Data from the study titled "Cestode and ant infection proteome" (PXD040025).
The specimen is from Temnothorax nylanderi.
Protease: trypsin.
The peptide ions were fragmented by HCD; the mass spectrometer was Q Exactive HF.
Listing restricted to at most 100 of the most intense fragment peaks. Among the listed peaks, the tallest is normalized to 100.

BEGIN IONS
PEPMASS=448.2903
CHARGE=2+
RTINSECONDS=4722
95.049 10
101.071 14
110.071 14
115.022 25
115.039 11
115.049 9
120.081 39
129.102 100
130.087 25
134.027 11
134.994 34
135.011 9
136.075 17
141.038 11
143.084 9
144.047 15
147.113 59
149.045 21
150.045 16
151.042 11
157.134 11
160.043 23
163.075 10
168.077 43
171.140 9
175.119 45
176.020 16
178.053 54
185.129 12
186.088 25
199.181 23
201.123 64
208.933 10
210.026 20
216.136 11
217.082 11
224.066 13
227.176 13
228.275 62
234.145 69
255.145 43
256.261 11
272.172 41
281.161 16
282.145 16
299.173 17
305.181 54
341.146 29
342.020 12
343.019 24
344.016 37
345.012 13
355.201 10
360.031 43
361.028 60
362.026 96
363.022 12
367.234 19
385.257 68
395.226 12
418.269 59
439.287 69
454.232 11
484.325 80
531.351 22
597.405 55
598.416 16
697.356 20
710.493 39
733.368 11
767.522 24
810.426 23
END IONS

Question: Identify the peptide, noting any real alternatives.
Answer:
#1 QGLLVLPR (very strong, 99%)

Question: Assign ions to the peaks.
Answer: 101.071 a1, 168.077 b2-H2O, 175.119 y1, 186.088 b2, 255.145 y2-NH3, 272.172 y2, 281.161 b3-H2O, 282.145 b3-NH3, 299.173 b3, 385.257 y3, 395.226 b4-NH3, 439.287 p-H2O++, 484.325 y4, 597.405 y5, 710.493 y6, 767.522 y7